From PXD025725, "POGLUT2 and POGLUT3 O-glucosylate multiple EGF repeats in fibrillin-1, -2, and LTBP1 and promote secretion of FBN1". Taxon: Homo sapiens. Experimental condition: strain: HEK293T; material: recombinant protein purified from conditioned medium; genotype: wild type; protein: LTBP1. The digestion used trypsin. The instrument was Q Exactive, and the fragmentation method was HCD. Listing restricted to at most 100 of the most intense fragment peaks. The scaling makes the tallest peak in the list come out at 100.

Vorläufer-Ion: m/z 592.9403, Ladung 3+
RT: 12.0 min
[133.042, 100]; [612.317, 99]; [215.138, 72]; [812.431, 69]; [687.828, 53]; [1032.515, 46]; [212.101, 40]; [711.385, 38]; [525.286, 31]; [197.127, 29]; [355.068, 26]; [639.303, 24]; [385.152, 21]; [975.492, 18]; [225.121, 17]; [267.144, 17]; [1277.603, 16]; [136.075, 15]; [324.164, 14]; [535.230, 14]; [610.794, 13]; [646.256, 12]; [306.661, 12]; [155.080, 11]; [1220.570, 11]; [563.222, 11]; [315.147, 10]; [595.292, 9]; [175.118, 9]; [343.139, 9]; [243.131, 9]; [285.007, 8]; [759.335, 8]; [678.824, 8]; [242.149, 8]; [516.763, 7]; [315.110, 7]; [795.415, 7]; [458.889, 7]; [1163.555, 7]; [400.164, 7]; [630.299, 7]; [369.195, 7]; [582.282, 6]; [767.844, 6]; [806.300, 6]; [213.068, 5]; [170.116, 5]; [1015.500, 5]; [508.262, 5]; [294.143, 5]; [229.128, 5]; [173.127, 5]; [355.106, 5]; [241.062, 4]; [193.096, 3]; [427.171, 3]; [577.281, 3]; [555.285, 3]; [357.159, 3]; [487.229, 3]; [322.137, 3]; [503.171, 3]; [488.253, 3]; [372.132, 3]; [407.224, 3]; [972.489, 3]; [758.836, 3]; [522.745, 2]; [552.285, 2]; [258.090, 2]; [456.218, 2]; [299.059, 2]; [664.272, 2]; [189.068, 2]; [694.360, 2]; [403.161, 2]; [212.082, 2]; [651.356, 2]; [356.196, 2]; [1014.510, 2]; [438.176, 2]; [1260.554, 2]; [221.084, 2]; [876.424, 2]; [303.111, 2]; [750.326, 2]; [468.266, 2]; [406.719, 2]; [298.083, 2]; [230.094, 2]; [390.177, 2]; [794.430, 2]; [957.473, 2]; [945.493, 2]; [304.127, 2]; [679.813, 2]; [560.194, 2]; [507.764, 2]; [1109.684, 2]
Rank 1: EIC(+57.02)PGGMGYTVSGVH(+57.02)R [0.90]
Molecular formula: C74H117N23O24S2 | Monoisotopic mass: 1775.8083 Da | Matched intensity: 77% | Taxon: Homo sapiens | Residues the ladder does not order: E1-I2
What each peak is: 133.042: C(cam) immonium, 136.075: Y immonium, 155.080: int(PG), 175.118: y1, 189.068: int(GM), 212.101: int(PGG), 215.138: a2, 225.121: b2-H2O, 230.094: int(C(+57.02)P-CO), 243.131: b2, 258.090: int(C(+57.02)P), 303.111: int(GGMG), 304.127: int(GYT-H2O), 306.661: y5++, 315.110: int(C(+57.02)PG), 322.137: int(GYT), 343.139: int(PGGM), 356.196: y6++, 369.195: y2, 372.132: int(C(+57.02)PGG), 385.152: b3-H2O, 400.164: int(PGGMG), 403.161: b3, 406.719: y7++, 458.889: y13+++, 468.266: y3, 488.253: y8++, 508.262: y4-NH3, 516.763: y9++, 525.286: y4, 563.222: int(PGGMGY), 582.282: y10++, 595.292: y5-NH3, 610.794: y11++, 612.317: y5, 630.299: y12-H2O++, 639.303: y12++, 678.824: y13-H2O++, 687.828: y13++, 694.360: y6-NH3, 711.385: y6, 758.836: y14-H2O++, 759.335: y14-NH3++, 767.844: y14++, 794.430: y7-H2O, 812.431: y7, 975.492: y8, 1014.510: y9-H2O, 1032.515: y9, 1163.555: y10, 1220.570: y11, 1277.603: y12